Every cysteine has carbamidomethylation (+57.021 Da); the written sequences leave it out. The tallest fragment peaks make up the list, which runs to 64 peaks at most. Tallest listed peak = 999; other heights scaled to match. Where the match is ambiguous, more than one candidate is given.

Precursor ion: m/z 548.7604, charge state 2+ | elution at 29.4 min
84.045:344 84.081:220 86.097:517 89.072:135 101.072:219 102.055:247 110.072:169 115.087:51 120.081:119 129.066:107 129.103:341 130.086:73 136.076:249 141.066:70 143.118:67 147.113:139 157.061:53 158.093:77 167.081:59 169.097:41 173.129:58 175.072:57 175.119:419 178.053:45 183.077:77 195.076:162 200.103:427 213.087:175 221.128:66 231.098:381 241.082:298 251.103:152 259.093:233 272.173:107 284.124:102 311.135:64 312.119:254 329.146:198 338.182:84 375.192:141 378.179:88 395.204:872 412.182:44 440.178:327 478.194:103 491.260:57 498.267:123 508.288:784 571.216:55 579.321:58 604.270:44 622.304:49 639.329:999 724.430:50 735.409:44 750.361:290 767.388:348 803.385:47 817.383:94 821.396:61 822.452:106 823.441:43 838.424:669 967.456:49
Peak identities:
175.119: y1 +R
338.182: y2 +Y
395.204: y3 +G
508.288: y4 +L
639.329: y5 +M
767.388: y6 +Q
838.424: y7 +A
259.093: b2 +EE
158.093: y1-NH3
378.179: y3-NH3
491.260: y4-NH3
622.304: y5-NH3
750.361: y6-NH3
821.396: y7-NH3
241.082: b2-H2O
312.119: b3-H2O
440.178: b4-H2O
571.216: b5-H2O
102.055: a1
231.098: a2
200.103: internal AQ
311.135: internal EAQ-H2O
329.146: internal EAQ
84.045: imm E-H2O
86.097: imm L/I
101.072: imm Q
136.076: imm Y
Putative peptide: EEAQMLGYR
Estimated confidence: very strong, 99%
Calculated monoisotopic mass: 1095.5019 Da | Bond coverage: 7 of 8 | Stretches of unproven order: none

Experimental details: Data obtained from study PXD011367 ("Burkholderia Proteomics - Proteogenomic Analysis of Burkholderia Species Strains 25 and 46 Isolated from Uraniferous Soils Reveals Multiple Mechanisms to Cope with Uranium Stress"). The origin of the sample is Burkholderia sp. H5.7(2011). Recorded for this sample: strain: SRS-46; genome: SAMN08567954; material: cells; treatment: untreated (no uranium); dose: 0 µM uranium; time: 1 day; medium: 4 M medium with 0.04% yeast extract. Enzymatic digestion was performed using trypsin. Measured on Q Exactive.